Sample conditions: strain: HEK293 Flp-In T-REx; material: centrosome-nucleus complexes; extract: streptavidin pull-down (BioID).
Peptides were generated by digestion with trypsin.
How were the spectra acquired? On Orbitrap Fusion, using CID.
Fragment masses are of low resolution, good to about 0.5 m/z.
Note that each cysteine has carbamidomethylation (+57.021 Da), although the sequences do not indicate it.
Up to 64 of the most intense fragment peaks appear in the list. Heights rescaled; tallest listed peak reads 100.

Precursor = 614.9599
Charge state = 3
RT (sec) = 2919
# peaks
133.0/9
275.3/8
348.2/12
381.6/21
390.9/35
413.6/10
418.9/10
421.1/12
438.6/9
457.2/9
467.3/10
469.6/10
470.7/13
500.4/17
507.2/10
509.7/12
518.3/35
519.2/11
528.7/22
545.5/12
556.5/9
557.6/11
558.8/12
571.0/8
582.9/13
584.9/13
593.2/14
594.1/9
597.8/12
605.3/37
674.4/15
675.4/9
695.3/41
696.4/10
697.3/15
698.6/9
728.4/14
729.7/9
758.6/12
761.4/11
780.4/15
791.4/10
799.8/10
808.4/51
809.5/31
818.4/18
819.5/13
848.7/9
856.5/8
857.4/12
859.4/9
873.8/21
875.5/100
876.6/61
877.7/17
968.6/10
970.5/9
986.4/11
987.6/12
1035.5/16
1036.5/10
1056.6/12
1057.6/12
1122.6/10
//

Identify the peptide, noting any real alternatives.
LGNHASDICGGSELDAVK, probability 99%

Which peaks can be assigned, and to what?
875.5: y9; 876.6: y9 M+1; 808.4: b8; 695.3: b7; 518.3: y10++; 809.5: b8 M+1; 818.4: y8; 1035.5: y10; 780.4: y15++ or a8; 674.4: y6; 348.2: b7++; 761.4: y7; 696.4: b7 M+1; 799.8: b16++; 1036.5: y10 M+1; 791.4: b8-NH3; 675.4: y6 M+1; 438.6: y9++

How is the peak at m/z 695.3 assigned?
m/z 695.3 is assigned as b7, that is, the first 7 residues (LGNHASD), charge 1+.

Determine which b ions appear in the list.
b7, b8 and b16.

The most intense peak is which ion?
m/z 875.5 is assigned as y9, that is, the last 9 residues (GGSELDAVK), charge 1+.

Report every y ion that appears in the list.
y6, y7, y8, y9 and y10.